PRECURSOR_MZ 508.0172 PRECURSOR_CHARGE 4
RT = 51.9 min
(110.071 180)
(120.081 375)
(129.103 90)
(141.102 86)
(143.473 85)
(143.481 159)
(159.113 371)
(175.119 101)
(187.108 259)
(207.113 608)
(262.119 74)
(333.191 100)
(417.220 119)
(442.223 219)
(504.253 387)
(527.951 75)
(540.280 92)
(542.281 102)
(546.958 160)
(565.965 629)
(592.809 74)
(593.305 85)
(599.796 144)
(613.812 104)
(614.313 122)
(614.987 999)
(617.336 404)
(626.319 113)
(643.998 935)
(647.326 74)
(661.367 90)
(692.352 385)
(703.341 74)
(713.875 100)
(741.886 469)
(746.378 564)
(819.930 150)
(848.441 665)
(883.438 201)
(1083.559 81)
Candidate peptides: {"VSFGGVVK(+57.02)DSLHELSGGQR": "probable, 85%"}
Formula: C87H141N27O29; Matched intensity: 80%; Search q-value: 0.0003; Protein: Mitotic chromosome and X-chromosome-associated protein mix-1 (mix-1, Q09591); Protein positions: 1087-1105; Stretches of unproven order: S10-L11, G16-Q18
Fragment ions: 614.987 y17(3+); 643.998 y18(3+); 848.441 y16(2+); 565.965 y16(3+); 746.378 y7; 741.886 y13(2+); 617.336 y6; 504.253 y5; 692.352 y12(2+); 120.081 imm. F; 159.113 a2; 187.108 b2; 442.223 y8(2+); 883.438 y8; 110.071 imm. H; 546.958 y15(3+); 819.930 y15(2+); 599.796 y11(2+); 417.220 y4; 542.281 y10(2+); 175.119 y1; 1083.559 y10; 527.951 y14(3+); 262.119 internal FGG

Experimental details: Sample: Caenorhabditis elegans. Sample details: treatment: BS3 cross-linking; dose: 0.5 mM BS3; extract: in-gel trypsin digest of cross-linked bands. Digestion of the proteins employed trypsin. Acquired on Orbitrap Ascend.